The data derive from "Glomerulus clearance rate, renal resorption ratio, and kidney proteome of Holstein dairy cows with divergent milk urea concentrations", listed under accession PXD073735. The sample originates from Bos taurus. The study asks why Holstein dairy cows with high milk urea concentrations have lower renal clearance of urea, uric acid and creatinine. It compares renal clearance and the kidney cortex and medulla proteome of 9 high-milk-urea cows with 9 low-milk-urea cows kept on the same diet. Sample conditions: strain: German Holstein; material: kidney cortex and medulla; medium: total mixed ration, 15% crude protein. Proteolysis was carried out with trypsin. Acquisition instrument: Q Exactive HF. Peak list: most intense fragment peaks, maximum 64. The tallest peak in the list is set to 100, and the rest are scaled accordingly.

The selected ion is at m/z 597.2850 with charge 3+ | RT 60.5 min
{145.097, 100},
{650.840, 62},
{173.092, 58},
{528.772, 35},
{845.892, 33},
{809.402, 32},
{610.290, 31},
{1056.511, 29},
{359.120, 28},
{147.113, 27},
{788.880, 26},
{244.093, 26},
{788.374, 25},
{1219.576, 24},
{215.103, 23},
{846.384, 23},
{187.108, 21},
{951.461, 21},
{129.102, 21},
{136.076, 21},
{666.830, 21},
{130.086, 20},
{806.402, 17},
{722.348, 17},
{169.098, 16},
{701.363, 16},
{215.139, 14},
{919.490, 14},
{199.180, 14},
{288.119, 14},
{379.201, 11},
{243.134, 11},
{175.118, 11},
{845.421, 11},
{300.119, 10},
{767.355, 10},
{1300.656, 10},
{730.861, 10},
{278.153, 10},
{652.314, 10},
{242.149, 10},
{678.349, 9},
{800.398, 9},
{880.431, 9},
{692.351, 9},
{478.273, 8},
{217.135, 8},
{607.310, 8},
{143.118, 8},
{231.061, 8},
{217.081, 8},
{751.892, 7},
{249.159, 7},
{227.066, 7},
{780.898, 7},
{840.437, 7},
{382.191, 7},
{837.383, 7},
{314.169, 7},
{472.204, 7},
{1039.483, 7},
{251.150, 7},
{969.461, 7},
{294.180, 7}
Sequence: VDDQIYSEFRENFK
How sure: 99%
Modified residues: none
Formula: C80H116N20O27
Monoisotopic mass: 1788.8319 Da
Share of listed intensity explained: 39%
Observed mass: 1788.833 Da
Assigned peaks:
* 129.102 = y1-H2O+
* 130.086 = y1-NH3+
* 136.076 = Y immonium
* 147.113 = y1+
* 187.108 = a2+
* 215.103 = b2+
* 294.180 = y2+
* 359.120 = internal DDQ
* 472.204 = internal DDQI
* 610.290 = y9++
* 666.830 = y10++
* 722.348 = y11-NH3++
* 730.861 = y11++
* 788.374 = y12++
* 788.880 = y12++ isotope
* 837.383 = y13-NH3++
* 840.437 = y6+
* 845.892 = y13++
* 951.461 = y7-H2O+
* 1039.483 = y8-NH3+
* 1056.511 = y8+
* 1219.576 = y9+